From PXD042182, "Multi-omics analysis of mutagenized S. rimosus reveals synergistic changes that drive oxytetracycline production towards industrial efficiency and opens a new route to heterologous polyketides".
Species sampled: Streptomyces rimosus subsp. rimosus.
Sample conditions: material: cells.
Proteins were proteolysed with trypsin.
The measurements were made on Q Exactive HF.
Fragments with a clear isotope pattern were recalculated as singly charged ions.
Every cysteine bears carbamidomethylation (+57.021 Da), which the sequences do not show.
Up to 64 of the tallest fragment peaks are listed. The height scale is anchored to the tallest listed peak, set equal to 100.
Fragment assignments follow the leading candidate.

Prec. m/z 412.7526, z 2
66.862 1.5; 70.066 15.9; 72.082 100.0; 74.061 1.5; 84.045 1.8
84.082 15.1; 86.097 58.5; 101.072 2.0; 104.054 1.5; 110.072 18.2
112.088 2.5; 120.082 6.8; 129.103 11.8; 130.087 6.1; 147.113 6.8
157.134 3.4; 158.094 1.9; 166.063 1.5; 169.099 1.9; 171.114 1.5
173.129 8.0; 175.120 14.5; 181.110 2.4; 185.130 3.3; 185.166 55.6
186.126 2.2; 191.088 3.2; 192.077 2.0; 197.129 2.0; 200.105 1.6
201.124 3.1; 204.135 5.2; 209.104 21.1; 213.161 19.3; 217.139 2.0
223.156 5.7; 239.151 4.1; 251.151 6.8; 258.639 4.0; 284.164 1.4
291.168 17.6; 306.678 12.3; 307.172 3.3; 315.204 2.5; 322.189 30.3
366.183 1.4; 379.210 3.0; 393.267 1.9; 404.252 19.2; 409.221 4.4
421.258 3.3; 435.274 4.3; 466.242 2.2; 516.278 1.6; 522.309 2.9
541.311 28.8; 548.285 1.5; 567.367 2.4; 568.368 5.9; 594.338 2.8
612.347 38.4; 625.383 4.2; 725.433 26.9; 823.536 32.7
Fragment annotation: V immonium (72.082), K-NH3 immonium (84.082), L/I immonium (86.097), H immonium (110.072), y1-H2O (129.103), y1-NH3 (130.087), y1 (147.113), int LA-CO (157.134), int IS-CO (173.129), int AH-CO (181.110), int LA (185.130), a2 (185.166), y2-H2O (186.126), int IS (201.124), y2 (204.135), int AH (209.104), b2 (213.161), int HI-CO (223.156), int HI (251.151), y3 (291.168), y6++ (306.678), int LAH (322.189), y4 (404.252), int AHIS (409.221), b4 (421.258), int LAHI (435.274), y5 (541.311), y6-H2O (594.338), y6 (612.347), y7 (725.433)
Interpretation: VLAHISGK
Match confidence: 99%
Other contenders: n/a
PTMs: none
Elemental formula: C37H65N11O10
Theoretical neutral mass: 823.4916 Da
Matched intensity: 79%
Bonds covered: 7 of 7
Observed mass: 823.491 Da